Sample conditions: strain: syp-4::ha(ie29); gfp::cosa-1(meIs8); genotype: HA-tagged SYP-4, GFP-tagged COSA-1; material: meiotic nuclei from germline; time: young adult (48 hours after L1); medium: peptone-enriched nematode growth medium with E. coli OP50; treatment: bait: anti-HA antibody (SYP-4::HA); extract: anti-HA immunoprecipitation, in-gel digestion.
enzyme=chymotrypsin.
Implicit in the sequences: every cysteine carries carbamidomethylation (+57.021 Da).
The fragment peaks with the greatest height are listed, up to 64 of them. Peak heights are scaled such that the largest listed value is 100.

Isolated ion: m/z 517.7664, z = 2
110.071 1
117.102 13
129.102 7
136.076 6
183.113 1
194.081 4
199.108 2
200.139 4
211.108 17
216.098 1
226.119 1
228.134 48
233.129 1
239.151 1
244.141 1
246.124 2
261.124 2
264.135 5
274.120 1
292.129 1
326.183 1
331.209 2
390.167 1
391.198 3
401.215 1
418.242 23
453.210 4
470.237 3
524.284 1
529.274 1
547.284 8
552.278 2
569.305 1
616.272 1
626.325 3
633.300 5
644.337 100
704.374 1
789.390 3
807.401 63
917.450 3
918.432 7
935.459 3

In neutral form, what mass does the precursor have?
1033.518 Da, where the mass equals 2 times (m/z − 1.00728).

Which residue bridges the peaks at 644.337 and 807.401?
Between the peaks lies a gap of 163.064, matching tyrosine (Y), for which the residue mass is 163.063.

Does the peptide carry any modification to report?
No, none to report.

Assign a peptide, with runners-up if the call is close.
VQYPESRVG
Conf.: 99%

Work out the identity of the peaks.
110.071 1 ?
117.102 13 ?
129.102 7 ?
136.076 6 Imm-Y
183.113 1 ?
194.081 4 ?
199.108 2 ?
200.139 4 a2
211.108 17 b2-NH3
216.098 1 ?
226.119 1 ?
228.134 48 b2
233.129 1 internal YP-CO
239.151 1 ?
244.141 1 internal SR
246.124 2 ?
261.124 2 internal YP
264.135 5 internal QY-CO
274.120 1 ?
292.129 1 internal QY
326.183 1 ?
331.209 2 y3
390.167 1 internal YPE
391.198 3 b3
401.215 1 y4-NH3
418.242 23 y4
453.210 4 ?
470.237 3 b4-H2O
524.284 1 ?
529.274 1 y5-H2O
547.284 8 y5
552.278 2 ?
569.305 1 internal PESRV
616.272 1 ?
626.325 3 y6-H2O
633.300 5 ?
644.337 100 y6
704.374 1 ?
789.390 3 y7-H2O
807.401 63 y7
917.450 3 y8-H2O
918.432 7 y8-NH3
935.459 3 y8